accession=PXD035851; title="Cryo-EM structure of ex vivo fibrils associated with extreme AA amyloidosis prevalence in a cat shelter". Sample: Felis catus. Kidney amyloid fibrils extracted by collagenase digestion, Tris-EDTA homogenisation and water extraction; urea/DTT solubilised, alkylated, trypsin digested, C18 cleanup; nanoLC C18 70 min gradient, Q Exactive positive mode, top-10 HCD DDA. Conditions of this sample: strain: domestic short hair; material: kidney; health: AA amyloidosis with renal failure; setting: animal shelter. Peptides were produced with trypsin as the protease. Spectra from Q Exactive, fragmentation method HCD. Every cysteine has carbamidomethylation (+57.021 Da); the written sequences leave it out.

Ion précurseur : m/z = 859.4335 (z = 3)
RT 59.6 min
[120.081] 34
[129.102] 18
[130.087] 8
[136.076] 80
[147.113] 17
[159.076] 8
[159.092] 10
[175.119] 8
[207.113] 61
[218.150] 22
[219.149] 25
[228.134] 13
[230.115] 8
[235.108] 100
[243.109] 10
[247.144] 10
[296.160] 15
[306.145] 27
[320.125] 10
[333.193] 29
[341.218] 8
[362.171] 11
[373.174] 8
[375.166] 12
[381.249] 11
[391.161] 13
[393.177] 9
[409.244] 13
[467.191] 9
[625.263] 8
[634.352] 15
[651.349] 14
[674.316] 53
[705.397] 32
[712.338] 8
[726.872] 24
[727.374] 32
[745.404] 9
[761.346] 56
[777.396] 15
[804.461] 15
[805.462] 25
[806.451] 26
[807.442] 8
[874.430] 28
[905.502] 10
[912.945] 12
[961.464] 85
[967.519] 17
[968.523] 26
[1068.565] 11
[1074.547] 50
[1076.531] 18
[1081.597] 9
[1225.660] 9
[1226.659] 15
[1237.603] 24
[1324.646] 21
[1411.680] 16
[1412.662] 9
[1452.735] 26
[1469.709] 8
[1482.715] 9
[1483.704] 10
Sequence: (pyro)-QALLNQTGDVTPEGTYVTPFKDAK 0.99
Mods: cyclisation to pyroglutamate on the N-terminus; Theoretical neutral mass: 2575.2806 Da; Share of listed intensity explained: 33%; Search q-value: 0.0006; Protein match: Acyl-coenzyme A oxidase (ACOX3, A0ABI7Z2U2); Organism: Felis catus; Neutral mass: 2575.279 Da; Order not shown by the fragments: Q1-L3, N5-Q6, G8-V10, P12-E13, G14-T15, P19-D22
Peak assignments: 120.081 = Imm-F, 129.102 = y1-18, 130.087 = y1-17, 136.076 = Imm-Y, 147.113 = y1, 218.150 = y2, 296.160 = b3, 341.218 = int LLN, 373.174 = int TGDV, 381.249 = a4, 409.244 = b4, 651.349 = b6, 705.397 = y6, 726.872 = y13(2+), 727.374 = y13(2+) 13C, 777.396 = y14(2+), 806.451 = y7, 905.502 = y8, 912.945 = y17(2+), 1068.565 = y9, 1226.659 = y11, 1452.735 = y13